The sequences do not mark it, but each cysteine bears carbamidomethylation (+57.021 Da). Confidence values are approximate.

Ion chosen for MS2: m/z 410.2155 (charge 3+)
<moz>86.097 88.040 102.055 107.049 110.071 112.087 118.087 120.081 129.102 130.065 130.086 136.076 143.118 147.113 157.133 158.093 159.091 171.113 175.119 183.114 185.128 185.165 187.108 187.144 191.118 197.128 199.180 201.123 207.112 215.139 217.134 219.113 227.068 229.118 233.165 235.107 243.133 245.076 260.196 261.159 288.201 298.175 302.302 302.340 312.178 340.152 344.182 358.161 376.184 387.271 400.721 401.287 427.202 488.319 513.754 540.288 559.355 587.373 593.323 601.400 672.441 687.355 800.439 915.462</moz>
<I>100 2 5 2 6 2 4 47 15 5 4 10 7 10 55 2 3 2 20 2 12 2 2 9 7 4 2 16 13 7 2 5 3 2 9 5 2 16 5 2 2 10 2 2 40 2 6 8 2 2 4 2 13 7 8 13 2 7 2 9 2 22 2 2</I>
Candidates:
  ALEDIFIDHR [firm, 99%]
PTMs: none
Molecular formula: C55H85N15O17
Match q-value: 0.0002
Precursor neutral mass: 1227.625 Da
Residues the ladder does not order: A1-L2
Interpreted peaks: y(1) (175.119), y(2) (312.178), y(3) (427.202), y(4) (540.288), y(5) (687.355), y(5)++ (344.182), y(6) (800.439), y(6)++ (400.721), y(7) (915.462), b(2) (185.128), y(1)-NH3 (158.093), y(8)-H2O++ (513.754), a(2) (157.133), DI-CO internal (201.123), LE-CO internal (215.139), DI internal (229.118), IF-CO internal (233.165), LE internal (243.133), ED internal (245.076), IF internal (261.159), LED-H2O internal (340.152), LED internal (358.161), DIF internal (376.184), Imm-L/I (86.097), Imm-D (88.040), Imm-E (102.055), Imm-H (110.071), Imm-R-NH3 (112.087), Imm-F (120.081)

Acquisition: The sample was digested using trypsin.